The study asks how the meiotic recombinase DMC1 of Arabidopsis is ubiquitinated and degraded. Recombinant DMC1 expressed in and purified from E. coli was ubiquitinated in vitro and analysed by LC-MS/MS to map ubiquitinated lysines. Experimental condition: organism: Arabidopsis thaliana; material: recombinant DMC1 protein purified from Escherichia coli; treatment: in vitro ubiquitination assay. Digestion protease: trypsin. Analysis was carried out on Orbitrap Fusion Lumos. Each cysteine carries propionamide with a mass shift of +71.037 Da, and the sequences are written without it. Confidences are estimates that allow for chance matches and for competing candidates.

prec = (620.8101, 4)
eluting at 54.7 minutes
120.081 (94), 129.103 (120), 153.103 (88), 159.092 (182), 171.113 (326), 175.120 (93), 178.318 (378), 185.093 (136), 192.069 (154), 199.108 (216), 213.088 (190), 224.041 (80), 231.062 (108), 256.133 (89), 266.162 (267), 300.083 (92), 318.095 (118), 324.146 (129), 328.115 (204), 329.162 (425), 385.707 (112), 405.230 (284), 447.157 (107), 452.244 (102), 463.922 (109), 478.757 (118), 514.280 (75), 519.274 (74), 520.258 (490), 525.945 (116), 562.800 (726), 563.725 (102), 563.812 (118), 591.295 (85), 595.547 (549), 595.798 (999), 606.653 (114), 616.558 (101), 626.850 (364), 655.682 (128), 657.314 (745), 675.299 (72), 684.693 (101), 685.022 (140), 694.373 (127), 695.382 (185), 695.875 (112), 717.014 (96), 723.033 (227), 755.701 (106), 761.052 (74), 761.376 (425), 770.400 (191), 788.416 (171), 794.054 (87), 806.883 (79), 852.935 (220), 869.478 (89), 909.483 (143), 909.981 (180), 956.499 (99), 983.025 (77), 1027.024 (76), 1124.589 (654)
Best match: TPDDSFLEWHKPASVLHN[+0.9840]MVR
ID confidence: 0.98
Other candidates: -
Mods: deamidation on N18
Error: +6.4 ppm
Matched intensity: 84%
Cleavages seen: 19 of 20
Observed mass: 2479.211 Da
Peak assignments: 595.80 y20^4 isotope, 657.31 y5, 562.80 y10^2, 1124.59 y10, 595.55 y20^4, 520.26 y4, 329.16 y5^2, 761.38 y19^3, 626.85 y11^2, 171.11 a2, 405.23 y3, 266.16 internal HK, 723.03 y18^3, 852.94 y14^2, 199.11 b2, 328.12 internal PDD, 770.40 y6, 213.09 internal PD, 695.38 y12^2, 159.09 immonium W, 909.98 y15^2 isotope, 788.42 y13^2, 909.48 y15^2, 685.02 y17^3 isotope, 185.09 internal PD-CO, 324.15 internal WH, 655.68 y16^3, 318.10 internal DDS, 478.76 y8^2, 525.95 y13^3, 606.65 y15^3, 385.71 y6^2, 463.92 y12^3, 231.06 internal DD, 452.24 internal WHK, 684.69 y17^3, 616.56 prec-NH3^4, 956.50 y8, 120.08 immonium F, 175.12 y1, 300.08 internal DDS-H2O, 869.48 y7, 256.13 internal PAS, 983.03 y16^2, 514.28 y9^2, 675.30 internal PDDSFL